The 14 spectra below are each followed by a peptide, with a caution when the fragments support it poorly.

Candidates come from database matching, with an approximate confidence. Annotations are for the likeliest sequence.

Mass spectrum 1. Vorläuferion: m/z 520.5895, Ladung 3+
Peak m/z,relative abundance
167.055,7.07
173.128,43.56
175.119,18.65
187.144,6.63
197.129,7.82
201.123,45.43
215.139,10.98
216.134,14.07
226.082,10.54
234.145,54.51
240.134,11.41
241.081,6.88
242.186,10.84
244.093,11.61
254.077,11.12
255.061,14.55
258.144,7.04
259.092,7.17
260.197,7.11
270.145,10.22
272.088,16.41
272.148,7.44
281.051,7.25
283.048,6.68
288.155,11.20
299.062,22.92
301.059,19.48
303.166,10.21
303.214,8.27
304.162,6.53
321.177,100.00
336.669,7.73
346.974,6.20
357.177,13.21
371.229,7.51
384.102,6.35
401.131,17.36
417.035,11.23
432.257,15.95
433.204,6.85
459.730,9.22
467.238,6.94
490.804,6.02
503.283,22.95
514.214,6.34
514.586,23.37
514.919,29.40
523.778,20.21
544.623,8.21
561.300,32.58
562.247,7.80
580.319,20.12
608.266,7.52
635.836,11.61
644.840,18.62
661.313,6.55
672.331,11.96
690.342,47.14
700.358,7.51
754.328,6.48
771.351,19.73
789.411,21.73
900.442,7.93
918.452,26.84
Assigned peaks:
y2 303.214
y3 432.257
y4 561.300
y5 690.342
y6 789.411
y7 918.452
y7^2+ 459.730
y8^2+ 523.778
y9^2+ 580.319
y10^2+ 644.840
b2 272.088
b3 401.131
b4 514.214
b6 771.351
y4-18^2+ 272.148
y5-18 672.331
y5-18^2+ 336.669
y7-18 900.442
y10-18^2+ 635.836
y11-18^2+ 700.358
b2-18 254.077
b2-17 255.061
b3-17 384.102
b6-17 754.328
a2 244.093
precursor-18^3+ 514.586
precursor-17^3+ 514.919
internal KE-18 240.134
internal EE-18 241.081
internal LK 242.186
internal KE 258.144
internal EE 259.092
internal ELK 371.229
Rank 1: [+27.9949]-NEELKEVEEERK
Confidence: 0.80
Could also be: none close
Precursor neutral mass: 1558.747 Da

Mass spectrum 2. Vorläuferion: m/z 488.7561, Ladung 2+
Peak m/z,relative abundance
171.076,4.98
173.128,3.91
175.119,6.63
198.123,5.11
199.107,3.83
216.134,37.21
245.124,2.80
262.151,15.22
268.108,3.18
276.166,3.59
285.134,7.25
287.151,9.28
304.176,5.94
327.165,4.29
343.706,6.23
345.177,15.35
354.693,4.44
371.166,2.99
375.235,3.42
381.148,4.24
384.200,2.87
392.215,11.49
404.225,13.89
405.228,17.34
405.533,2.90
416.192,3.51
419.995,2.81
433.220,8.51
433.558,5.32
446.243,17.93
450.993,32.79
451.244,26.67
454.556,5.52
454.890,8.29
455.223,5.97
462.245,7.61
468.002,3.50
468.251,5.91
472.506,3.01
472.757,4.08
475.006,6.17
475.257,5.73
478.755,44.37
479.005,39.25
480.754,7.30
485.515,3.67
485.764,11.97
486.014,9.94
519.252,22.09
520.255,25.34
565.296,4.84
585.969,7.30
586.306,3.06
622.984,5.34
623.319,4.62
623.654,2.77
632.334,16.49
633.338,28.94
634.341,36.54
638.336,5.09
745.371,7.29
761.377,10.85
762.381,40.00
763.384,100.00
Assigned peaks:
y1 175.119
y2 276.166
y3 404.225
y4 519.252
y5 632.334
y6 761.377
b2 216.134
b3 345.177
b5^2+ 287.151
b2-18 198.123
b2-17 199.107
b3-18 327.165
Rank 1: SKEIN[+0.9840]QTR
Confidence: 0.95
Could also be: none close
Modified residues: deamidation on N5
Molecular formula: C39H69N13O16
Mass error: -0.9 ppm
Species: Homo sapiens
Precursor neutral mass: 975.498 Da

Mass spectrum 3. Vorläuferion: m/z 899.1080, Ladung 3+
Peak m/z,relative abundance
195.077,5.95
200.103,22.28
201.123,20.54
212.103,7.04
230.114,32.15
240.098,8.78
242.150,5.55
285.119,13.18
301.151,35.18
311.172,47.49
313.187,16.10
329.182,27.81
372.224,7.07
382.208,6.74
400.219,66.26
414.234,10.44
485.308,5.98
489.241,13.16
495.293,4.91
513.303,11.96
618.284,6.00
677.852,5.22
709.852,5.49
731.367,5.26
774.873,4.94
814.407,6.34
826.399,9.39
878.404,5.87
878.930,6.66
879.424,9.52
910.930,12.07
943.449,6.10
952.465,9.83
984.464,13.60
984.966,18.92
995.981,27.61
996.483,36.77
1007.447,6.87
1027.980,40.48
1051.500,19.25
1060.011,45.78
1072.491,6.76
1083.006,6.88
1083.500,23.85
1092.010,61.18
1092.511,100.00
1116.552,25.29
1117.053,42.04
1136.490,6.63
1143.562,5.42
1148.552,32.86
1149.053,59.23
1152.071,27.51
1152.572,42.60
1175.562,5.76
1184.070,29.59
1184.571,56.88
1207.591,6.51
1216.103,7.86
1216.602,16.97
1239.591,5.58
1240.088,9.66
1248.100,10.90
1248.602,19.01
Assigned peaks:
y4 489.241
y5 618.284
y6 731.367
y11^2+ 709.852
y14^2+ 910.930
y15^2+ 984.464
y16^2+ 1027.980
y17^2+ 1092.010
y18^2+ 1148.552
y19^2+ 1184.070
y20^2+ 1248.100
b2 201.123
b3 329.182
b4 400.219
b5 513.303
y17-18^2+ 1083.006
y17-17^2+ 1083.500
y19-17^2+ 1175.562
y20-17^2+ 1239.591
b3-18 311.172
b4-18 382.208
b5-18 495.293
a4 372.224
a5 485.308
internal TQA 301.151
internal QAI 313.187
internal TQAI 414.234
y15^2+ isotope 984.966
y17^2+ isotope 1092.511
y18^2+ isotope 1149.053
y19^2+ isotope 1184.571
y20-17^2+ isotope 1240.088
y20^2+ isotope 1248.602
Rank 1: VTQAIQSFC[+57.0215]LEKIEEM[+57.0215]LENAER
Confidence: 0.35
Could also be: VTQAIQSFC[+57.0215]LEK[+57.0215]IEEMLENAER (confidence 0.30); VTQAIQSFC[+57.0215]LEKIEE[+57.0215]MLENAER (confidence 0.05)
The doubt is over which residue is modified.
Precursor neutral mass: 2694.302 Da

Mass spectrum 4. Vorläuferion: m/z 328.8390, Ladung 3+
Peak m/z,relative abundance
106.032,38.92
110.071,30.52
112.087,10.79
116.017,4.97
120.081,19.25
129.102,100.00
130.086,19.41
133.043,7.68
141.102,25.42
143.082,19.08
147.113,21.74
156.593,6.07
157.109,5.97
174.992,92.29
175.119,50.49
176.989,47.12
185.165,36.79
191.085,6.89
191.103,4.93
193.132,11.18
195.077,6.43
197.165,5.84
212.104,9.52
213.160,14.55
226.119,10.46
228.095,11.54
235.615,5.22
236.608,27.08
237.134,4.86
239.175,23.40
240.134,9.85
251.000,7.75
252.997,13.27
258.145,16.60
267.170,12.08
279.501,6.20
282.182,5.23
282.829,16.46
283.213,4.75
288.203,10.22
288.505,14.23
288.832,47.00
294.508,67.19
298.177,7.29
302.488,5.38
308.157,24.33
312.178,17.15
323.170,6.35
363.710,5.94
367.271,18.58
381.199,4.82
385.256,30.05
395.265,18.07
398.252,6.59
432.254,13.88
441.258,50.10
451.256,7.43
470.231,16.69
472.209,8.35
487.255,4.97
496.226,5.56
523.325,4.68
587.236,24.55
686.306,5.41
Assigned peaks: nothing assigned
Rank 1: unidentified
Precursor neutral mass: 983.495 Da

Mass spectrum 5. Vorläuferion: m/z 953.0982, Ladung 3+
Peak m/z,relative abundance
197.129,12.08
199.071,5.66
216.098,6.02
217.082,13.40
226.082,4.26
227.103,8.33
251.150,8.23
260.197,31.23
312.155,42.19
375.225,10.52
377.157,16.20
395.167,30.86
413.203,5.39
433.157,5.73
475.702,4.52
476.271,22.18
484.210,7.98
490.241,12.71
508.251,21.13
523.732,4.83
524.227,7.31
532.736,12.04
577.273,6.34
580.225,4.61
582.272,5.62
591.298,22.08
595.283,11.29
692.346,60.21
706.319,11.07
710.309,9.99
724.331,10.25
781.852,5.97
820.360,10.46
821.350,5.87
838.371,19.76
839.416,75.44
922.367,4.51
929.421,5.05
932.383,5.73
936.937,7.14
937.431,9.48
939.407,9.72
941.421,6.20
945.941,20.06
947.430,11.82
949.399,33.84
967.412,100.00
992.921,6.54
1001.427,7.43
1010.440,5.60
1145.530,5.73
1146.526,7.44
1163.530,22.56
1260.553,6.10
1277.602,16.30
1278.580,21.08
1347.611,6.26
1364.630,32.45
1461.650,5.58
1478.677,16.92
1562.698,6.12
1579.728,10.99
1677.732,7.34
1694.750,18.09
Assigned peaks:
y2 260.197
y3 375.225
y4 476.271
y5 591.298
y6 692.346
y7 839.416
y11 1277.602
y12 1364.630
y13 1478.677
y14 1579.728
y15 1694.750
y17^2+ 945.941
b3 395.167
b4 508.251
b5 595.283
b6 724.331
b7 838.371
b8 967.412
b8^2+ 484.210
b9^2+ 532.736
b10 1163.530
b10^2+ 582.272
y12-17 1347.611
y13-17 1461.650
y17-18^2+ 936.937
y17-17^2+ 937.431
b3-18 377.157
b4-18 490.241
b5-18 577.273
b6-18 706.319
b7-18 820.360
b7-17 821.350
b8-18 949.399
b8-17^2+ 475.702
b9-18^2+ 523.732
b9-17^2+ 524.227
b10-18 1145.530
b11-18 1260.553
b18-17^2+ 1001.427
precursor-17^3+ 947.430
internal PV 197.129
internal SE-18 199.071
internal TN 216.098
internal SE 217.082
internal EP 227.103
internal HL 251.150
internal PVD 312.155
internal PVDT 413.203
internal TDTD 433.157
b10-18 isotope 1146.526
Rank 1: EQHLSENEPVDTNSD[-18.0106]NNLFTDTDLK
Confidence: 0.80
Could also be: EQHLSENEPVDTNS[-18.0106]DNNLFTDTDLK (confidence 0.05)
The doubt is over which residue is modified.
Species: Homo sapiens
Precursor neutral mass: 2856.273 Da

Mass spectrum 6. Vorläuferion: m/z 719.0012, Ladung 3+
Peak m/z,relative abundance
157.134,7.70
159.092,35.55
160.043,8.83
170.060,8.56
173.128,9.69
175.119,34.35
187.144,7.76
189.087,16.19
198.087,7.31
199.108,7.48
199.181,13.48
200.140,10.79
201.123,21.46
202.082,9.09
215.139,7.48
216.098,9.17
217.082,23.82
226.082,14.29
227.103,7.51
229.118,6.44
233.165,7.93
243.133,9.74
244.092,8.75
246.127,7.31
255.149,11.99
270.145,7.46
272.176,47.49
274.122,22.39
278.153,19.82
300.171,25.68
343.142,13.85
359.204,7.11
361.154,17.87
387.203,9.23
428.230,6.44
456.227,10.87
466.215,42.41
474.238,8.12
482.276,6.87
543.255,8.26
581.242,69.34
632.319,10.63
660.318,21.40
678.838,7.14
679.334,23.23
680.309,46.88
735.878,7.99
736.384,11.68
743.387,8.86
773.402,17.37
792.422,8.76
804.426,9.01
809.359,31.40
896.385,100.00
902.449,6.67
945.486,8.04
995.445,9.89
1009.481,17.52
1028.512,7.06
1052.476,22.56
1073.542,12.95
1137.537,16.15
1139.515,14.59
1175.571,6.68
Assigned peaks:
y2 278.153
y4 466.215
y5 581.242
y6 680.309
y7 809.359
y8 896.385
y9 995.445
y10 1052.476
y11 1139.515
b2 274.122
b3 361.154
b4 474.238
b5 660.318
b6 773.402
b7 902.449
b3-18 343.142
b4-18 456.227
a2 246.127
a5 632.319
internal SL-28 173.128
internal SE-28 189.087
internal SL 201.123
internal NS 202.082
internal LE-28 215.139
internal EN-28 216.098
internal SE 217.082
internal EN-18 226.082
internal EV 229.118
internal LE 243.133
internal EN 244.092
internal LW-28 272.176
internal LW 300.171
internal SLW 387.203
internal WLEN 543.255
Imm-W 159.092
Rank 1: LC[+57.0215]SLWLENSGVSEVN[+0.9840]GMMK
Confidence: 0.99
Could also be: none close
Modified residues: carbamidomethylation on C2 and deamidation on N15
Molecular formula: C91H147N23O31S3
Mass error: +1.0 ppm
Species: Homo sapiens
Precursor neutral mass: 2153.982 Da

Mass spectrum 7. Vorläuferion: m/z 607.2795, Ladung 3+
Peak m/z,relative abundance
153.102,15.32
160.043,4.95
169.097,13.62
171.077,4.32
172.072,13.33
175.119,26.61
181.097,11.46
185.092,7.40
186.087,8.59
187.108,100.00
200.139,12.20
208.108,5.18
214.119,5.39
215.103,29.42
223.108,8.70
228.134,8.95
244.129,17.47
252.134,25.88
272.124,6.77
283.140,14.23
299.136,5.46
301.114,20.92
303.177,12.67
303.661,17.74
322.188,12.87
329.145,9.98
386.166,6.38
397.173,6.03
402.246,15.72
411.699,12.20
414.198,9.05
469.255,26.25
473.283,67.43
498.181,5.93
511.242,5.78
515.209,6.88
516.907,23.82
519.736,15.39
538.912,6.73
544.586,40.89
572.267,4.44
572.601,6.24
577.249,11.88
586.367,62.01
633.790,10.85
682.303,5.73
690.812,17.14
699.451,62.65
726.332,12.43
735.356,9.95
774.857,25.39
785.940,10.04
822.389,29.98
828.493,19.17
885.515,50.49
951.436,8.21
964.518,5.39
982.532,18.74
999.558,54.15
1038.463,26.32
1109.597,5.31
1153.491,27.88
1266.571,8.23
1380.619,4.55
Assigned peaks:
y1 175.119
y2 322.188
y3 469.255
y4^2+ 303.661
y5 735.356
y6 822.389
y6^2+ 411.699
y7 951.436
y8 1038.463
y8^2+ 519.736
y9 1153.491
y9^2+ 577.249
y10 1266.571
y10^2+ 633.790
y11 1380.619
y11^2+ 690.812
y12^2+ 726.332
y13^2+ 774.857
y13^3+ 516.907
b2 171.077
b3 272.124
y11-17^2+ 682.303
a3 244.129
internal PAN 283.140
internal ANLD 414.198
Rank 1: S[-18.0106]TTPANLDSESEHFFR
Confidence: 0.35
Could also be: ST[-18.0106]TPANLDSESEHFFR (confidence 0.35); STT[-18.0106]PANLDSESEHFFR (confidence 0.15)
The doubt is over which residue is modified.
Species: Homo sapiens
Precursor neutral mass: 1818.817 Da

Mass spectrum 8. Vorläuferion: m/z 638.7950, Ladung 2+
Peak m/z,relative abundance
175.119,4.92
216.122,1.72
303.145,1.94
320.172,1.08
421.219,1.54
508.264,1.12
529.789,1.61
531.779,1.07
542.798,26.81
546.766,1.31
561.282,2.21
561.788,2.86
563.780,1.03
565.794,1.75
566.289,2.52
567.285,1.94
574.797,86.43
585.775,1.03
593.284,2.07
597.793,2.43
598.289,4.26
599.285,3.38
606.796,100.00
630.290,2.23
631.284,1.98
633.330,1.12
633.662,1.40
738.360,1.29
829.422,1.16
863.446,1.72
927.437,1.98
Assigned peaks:
y1 175.119
y3 421.219
b2 320.172
b2-17 303.145
precursor-64^2+ 606.796
precursor-17^2+ 630.290
Rank 1: YREMM[+31.9898]IVM[+15.9949]R
Confidence: 0.15
Could also be: YREM[+31.9898]MIVM[+15.9949]R (confidence 0.15)
The doubt is over which residue is modified.
Precursor neutral mass: 1275.575 Da

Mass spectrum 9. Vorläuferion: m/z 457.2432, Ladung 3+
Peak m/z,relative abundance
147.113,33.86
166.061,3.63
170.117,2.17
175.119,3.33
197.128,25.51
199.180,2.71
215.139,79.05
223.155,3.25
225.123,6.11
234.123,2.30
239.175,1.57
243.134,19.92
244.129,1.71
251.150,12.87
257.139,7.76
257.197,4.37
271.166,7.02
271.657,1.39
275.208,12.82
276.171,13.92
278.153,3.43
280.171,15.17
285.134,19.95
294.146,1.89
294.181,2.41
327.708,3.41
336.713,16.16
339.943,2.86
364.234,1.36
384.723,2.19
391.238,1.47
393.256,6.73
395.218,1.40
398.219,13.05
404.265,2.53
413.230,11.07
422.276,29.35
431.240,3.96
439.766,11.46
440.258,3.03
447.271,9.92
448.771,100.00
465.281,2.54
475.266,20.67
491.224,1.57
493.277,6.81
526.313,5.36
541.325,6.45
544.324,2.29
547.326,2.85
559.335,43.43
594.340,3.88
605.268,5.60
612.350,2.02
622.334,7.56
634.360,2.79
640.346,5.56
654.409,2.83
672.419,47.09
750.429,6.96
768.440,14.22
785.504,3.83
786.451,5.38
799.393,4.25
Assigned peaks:
y1 147.113
y2 278.153
y3 391.238
y4 547.326
y5 634.360
b2 243.134
b2-18 225.123
b4-18 491.224
b5-18 605.268
a2 215.139
Rank 1: EIEHNLSK[+27.9949]IMK
Confidence: 0.75
Could also be: none close
Precursor neutral mass: 1368.708 Da

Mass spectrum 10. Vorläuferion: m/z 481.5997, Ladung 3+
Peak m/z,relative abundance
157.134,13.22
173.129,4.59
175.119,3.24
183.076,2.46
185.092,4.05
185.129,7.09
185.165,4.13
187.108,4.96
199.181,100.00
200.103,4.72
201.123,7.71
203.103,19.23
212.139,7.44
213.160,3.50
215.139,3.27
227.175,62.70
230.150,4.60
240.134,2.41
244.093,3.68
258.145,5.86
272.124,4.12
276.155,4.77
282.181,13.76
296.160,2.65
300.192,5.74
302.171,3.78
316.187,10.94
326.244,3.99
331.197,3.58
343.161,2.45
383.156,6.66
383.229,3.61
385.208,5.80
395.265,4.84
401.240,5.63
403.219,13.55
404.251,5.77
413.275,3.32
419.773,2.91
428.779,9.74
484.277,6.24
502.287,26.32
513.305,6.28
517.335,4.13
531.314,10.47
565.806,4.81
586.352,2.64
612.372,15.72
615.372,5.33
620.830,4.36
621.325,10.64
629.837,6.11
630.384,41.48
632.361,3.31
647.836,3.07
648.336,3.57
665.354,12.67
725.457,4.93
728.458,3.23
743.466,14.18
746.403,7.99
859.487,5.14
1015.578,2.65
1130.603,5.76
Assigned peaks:
y2 276.155
y3 404.251
y4 517.335
y5 632.361
y6 746.403
y7 859.487
y8 1015.578
y9 1130.603
y9^2+ 565.806
y10^2+ 629.837
y11^2+ 665.354
b2 185.129
y2-18 258.145
y10-18^2+ 620.830
y10-17^2+ 621.325
b3-17 296.160
a2 157.134
Rank 1: IAQDK[+27.9949]LNDIKEK
Confidence: 0.90
Could also be: none close
Modified residues: formylation on K5
Molecular formula: C62H107N17O22
Mass error: -0.3 ppm
Species: Homo sapiens
Precursor neutral mass: 1441.777 Da

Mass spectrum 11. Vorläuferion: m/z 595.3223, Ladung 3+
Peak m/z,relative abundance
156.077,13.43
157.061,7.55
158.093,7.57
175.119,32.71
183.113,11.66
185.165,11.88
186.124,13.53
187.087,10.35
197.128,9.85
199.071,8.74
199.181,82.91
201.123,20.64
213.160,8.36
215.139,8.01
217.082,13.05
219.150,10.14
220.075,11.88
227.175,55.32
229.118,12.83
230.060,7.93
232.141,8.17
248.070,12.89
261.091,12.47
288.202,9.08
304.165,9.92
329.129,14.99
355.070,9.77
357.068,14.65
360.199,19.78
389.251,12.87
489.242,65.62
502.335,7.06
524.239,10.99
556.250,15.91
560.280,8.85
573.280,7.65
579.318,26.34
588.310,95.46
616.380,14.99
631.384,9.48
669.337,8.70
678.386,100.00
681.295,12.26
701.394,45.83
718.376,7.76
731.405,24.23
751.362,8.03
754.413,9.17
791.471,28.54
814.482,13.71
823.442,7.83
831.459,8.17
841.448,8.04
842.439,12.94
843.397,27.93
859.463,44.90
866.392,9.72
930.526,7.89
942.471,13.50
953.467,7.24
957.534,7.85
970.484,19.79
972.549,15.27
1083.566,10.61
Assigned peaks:
y1 175.119
y2 232.141
y3 360.199
y4 489.242
y5 588.310
y6 701.394
y7 814.482
b2 227.175
b6 754.413
b7 841.448
b8 970.484
b9 1083.566
y1-17 158.093
b8-17 953.467
a2 199.181
internal LV-28 185.165
internal SE-18 199.071
internal VE-28 201.123
internal LV 213.160
internal SE 217.082
internal VE 229.118
Rank 1: LLNQEK[+27.9949]SELLVEQGR
Confidence: 0.80
Could also be: none close
Precursor neutral mass: 1782.945 Da

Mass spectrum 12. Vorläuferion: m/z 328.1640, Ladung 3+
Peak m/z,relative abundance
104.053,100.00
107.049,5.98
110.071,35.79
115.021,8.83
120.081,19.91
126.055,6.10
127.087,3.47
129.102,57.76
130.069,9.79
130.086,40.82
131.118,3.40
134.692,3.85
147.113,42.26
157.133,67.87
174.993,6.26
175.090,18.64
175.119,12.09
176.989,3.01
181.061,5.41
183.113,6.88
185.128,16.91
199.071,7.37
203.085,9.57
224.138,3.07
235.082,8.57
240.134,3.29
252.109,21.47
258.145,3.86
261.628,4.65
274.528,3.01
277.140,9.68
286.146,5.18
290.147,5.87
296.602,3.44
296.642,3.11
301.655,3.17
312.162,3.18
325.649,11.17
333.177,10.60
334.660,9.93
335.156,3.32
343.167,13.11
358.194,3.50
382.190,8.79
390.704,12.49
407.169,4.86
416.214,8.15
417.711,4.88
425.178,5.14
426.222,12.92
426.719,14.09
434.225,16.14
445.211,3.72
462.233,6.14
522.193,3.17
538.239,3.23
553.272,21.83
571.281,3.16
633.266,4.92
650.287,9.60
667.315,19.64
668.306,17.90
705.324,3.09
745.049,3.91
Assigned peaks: nothing assigned
Rank 1: no peptide assigned
Precursor neutral mass: 981.470 Da

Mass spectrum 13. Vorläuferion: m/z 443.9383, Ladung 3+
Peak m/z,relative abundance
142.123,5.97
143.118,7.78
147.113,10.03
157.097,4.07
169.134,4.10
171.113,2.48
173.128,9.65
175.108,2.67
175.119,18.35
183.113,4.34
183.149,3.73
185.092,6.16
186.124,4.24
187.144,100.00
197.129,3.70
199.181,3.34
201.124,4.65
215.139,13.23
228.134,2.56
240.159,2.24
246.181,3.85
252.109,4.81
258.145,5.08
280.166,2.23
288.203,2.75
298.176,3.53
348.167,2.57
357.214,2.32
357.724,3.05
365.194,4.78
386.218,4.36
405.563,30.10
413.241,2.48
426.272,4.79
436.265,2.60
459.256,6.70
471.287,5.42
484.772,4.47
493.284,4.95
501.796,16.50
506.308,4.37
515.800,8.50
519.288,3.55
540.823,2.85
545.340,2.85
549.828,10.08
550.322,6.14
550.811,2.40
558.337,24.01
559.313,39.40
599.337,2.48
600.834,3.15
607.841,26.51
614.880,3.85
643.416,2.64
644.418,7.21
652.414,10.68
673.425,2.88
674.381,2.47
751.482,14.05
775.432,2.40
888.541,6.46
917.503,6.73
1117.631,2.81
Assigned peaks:
y1 147.113
y2 246.181
y3^2+ 173.128
y5 652.414
y6 751.482
y7 888.541
y8^2+ 501.796
y9^2+ 558.337
y10^2+ 614.880
b2 215.139
b8^2+ 493.284
y7-17^2+ 436.265
y9-17^2+ 549.828
b2-18 197.129
b8-17^2+ 484.772
a2 187.144
internal LN 228.134
internal NH 252.109
internal LNH 365.194
internal VLH[+57.0215]V 506.308
Rank 1: TILNHVLH[+57.0215]VVK
Confidence: 0.75
Could also be: none close
Precursor neutral mass: 1328.793 Da

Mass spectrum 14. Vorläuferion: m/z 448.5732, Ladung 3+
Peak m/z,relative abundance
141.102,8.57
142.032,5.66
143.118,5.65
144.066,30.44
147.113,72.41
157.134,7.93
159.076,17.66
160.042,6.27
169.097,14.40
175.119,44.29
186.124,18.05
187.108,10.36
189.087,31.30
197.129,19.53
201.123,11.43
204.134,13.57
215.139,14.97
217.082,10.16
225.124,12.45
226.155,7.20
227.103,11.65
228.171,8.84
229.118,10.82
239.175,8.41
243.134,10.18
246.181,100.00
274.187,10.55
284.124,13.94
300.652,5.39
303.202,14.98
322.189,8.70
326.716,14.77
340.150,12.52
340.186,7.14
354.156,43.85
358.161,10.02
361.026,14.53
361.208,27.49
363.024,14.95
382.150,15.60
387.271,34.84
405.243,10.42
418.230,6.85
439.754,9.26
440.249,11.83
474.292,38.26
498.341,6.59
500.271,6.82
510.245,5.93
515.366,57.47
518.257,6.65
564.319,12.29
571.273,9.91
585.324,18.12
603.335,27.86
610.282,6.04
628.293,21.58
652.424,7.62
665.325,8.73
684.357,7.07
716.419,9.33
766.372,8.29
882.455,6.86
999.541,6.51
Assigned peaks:
y1 147.113
y2 246.181
y3 361.208
y4 474.292
y5 603.335
y6 716.419
y8 999.541
y8^2+ 500.271
y9^2+ 564.319
b2 217.082
b5 628.293
y2-18 228.171
y5-18 585.324
b5-18 610.282
a2 189.087
internal EID-18 340.150
internal EID 358.161
Rank 1: DTKPE[+57.0215]LEIDVK
Confidence: 0.65
Could also be: DTK[+57.0215]PELEIDVK (confidence 0.10)
The doubt is over which residue is modified.
Precursor neutral mass: 1342.698 Da

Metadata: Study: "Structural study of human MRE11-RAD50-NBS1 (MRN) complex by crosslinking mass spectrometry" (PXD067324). Origin (species): Homo sapiens. Crosslinking mass spectrometry of purified recombinant human MRE11-RAD50-NBS1 (MRN) complex bound to DNA in the presence of ATM, to support cryo-EM structural models of DNA end sensing. One crosslinked gel sample was injected twice with two stepped collision energy settings. The enzyme used for digestion was trypsin. Spectra from Orbitrap Exploris 480. The software merged each recognised isotope cluster into one peak at charge 1.